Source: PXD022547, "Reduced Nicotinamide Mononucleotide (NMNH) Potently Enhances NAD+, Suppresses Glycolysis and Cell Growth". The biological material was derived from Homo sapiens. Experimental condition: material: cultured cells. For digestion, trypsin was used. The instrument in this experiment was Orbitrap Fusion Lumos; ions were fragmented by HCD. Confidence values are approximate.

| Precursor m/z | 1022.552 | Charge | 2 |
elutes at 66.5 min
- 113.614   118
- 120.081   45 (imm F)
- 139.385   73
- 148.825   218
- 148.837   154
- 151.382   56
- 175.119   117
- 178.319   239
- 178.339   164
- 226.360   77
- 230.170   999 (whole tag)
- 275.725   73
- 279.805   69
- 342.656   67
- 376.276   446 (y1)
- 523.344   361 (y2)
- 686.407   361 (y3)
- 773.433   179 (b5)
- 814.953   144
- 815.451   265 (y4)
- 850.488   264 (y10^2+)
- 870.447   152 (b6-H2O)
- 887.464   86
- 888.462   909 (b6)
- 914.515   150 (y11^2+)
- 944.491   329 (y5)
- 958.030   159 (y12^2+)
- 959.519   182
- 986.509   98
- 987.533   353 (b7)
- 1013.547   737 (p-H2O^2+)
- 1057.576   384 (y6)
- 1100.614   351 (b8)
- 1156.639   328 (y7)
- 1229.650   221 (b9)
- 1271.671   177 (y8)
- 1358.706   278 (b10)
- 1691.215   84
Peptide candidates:
1. ESQAK(tmt)DVIEEYFK(tmt)	secure
Monoisotopic mass: 2043.0930 Da
Cleavages seen: 11 of 12
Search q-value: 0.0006
Species: Homo sapiens
Measured neutral mass: 2043.089 Da